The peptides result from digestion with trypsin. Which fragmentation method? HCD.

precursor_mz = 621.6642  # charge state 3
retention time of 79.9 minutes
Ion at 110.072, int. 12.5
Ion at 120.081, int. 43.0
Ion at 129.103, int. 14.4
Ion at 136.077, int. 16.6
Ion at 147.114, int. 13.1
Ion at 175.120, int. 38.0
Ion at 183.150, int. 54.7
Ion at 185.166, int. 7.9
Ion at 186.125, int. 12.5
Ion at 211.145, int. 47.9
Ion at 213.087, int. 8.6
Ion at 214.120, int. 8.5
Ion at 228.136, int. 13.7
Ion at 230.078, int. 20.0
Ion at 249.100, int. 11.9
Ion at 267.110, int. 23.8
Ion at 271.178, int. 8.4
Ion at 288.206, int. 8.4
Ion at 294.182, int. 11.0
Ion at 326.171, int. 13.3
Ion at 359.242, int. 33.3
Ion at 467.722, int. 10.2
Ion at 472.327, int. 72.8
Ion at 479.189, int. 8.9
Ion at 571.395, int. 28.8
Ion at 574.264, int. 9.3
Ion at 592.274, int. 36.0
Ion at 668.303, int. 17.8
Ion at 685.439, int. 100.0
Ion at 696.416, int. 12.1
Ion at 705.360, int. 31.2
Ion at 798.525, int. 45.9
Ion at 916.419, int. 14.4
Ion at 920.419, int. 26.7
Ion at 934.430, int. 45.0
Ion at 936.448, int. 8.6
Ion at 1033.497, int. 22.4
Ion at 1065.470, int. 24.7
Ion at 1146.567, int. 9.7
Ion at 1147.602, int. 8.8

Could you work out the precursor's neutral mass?
Multiplying (m/z − 1.00728) by 3 gives a neutral mass of 1861.971 Da.

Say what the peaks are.
175.12 y1 | 288.21 y2 | 359.24 y3 | 472.33 y4 | 571.40 y5 | 685.44 y6 | 798.53 y7 | 267.11 b2 | 479.19 b4 | 592.27 b5 | 705.36 b6 | 934.43 b8 | 467.72 b8 2+ | 1065.47 b9 | 271.18 y2-NH3 | 249.10 b2-H2O | 574.26 b5-H2O | 916.42 b8-H2O | 186.13 internal NV-CO | 213.09 internal PD | 214.12 internal NV | 228.14 internal IN | 230.08 internal ND | 326.17 internal PDL | 110.07 imm(H)

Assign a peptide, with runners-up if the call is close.
EHPDLINDMLNVLALR (99%)

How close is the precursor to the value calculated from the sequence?
The error is -0.7 ppm, given a calculated m/z of 621.6646.

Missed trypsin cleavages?
No, none.